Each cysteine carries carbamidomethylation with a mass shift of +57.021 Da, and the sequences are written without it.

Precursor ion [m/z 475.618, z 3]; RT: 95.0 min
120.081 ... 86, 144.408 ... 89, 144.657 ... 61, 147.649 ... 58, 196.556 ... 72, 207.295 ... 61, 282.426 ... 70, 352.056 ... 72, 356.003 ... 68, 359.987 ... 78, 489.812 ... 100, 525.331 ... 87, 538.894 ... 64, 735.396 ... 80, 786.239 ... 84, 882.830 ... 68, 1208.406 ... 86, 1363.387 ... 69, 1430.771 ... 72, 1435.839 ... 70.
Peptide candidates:
1. VEFAPLNIPLRR (prob. 0.60)
2. something else (prob. 0.40)
What each peak is:
120.08 → imm. F
489.81 → y8 2+
525.33 → y9 2+

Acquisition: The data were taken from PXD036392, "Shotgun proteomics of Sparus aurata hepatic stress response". The biological source of the sample is Sparus aurata. Proteins were subjected to digestion with trypsin. What were the spectra measured on? Q Exactive.